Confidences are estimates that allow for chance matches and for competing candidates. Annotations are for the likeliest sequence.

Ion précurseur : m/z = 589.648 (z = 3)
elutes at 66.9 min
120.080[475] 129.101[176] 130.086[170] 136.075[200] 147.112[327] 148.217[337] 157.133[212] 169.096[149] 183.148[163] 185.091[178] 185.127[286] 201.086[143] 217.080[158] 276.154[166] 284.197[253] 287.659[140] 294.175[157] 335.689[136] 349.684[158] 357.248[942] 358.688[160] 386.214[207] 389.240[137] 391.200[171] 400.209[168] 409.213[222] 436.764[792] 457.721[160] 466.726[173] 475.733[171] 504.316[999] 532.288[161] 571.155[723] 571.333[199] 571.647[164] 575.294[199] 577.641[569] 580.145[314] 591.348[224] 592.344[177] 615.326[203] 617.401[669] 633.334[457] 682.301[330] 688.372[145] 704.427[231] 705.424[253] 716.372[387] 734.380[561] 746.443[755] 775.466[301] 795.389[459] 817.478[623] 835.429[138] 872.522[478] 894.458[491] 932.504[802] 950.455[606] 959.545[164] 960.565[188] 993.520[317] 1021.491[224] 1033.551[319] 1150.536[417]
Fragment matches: 147.112 is y1 +K | 357.248 is y3 +PI | 504.316 is y4 +F | 617.401 is y5 +L | 746.443 is y6 +Q[Deamidated] | 817.478 is y7 +A | 932.504 is y8 +D | 1033.551 is y9 +T | 532.288 is b4 | 633.334 is b5 +T | 734.380 is b6 +T | 835.429 is b7 +T | 950.455 is b8 +D | 475.733 is b8++ | 1021.491 is b9 +A | 1150.536 is b10 +Q[Deamidated] | 129.101 is y1-H2O | 130.086 is y1-NH3 | 120.080 is b2-NH3++ | 615.326 is b5-H2O | 716.372 is b6-H2O | 358.688 is b6-H2O++ | 409.213 is b7-H2O++ | 466.726 is b8-H2O++ | 201.086 is int AQ[Deamidated] | 217.080 is int TD
Assignment: VREFTTTDAQ[Deamidated]LFPIK 99%
Modifications: deamidation on Q10
Formula: C81H127N19O25
Cleavages seen: 10 of 14
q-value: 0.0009
Order not fixed by the main ion series: V1-F4, P13-I14

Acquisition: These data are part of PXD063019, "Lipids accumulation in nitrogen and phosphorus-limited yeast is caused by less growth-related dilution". Organisms in this study: Yarrowia lipolytica and Rhodotorula toruloides. Sample conditions: strain: IFO0880; material: cells; method: label-free data-dependent acquisition, Orbitrap Fusion Lumos. Cleaved with trypsin. Peptide fragmentation: HCD.